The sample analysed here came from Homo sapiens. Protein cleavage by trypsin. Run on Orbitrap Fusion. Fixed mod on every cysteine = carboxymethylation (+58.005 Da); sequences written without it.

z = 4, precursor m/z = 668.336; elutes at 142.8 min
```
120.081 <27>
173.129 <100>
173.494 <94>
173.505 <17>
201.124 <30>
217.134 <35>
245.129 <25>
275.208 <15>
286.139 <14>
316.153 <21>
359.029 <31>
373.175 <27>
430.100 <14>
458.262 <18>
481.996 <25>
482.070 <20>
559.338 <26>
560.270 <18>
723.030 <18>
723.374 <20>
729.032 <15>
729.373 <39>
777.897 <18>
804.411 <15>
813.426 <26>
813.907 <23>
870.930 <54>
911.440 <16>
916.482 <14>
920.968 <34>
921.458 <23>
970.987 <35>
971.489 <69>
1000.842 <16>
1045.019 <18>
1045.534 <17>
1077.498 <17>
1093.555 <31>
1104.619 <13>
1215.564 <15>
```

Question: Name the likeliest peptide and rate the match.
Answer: SLDGIPFTVDAGGLIHCIEDFHKK
Certainty: very strong, 99%

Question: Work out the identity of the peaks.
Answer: 120.081: imm. F, 173.129: a2, 201.124: b2, 217.134: int(PF-CO), 245.129: int(PF), 275.208: y2, 286.139: int(LDG), 316.153: b3, 373.175: b4, 559.338: y4, 729.032: y19³⁺, 777.897: y13²⁺, 804.411: y14-H2O²⁺, 813.426: b8-H2O, 870.930: y15²⁺, 916.482: y7, 970.987: y17²⁺, 971.489: y17²⁺ isotope, 1045.534: b10, 1077.498: y8

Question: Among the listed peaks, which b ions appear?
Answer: b2, b3, b4 and b10.

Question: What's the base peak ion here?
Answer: Peak at m/z 173.129, assigned a2: the first 2 residues (SL), charge 1+, minus CO.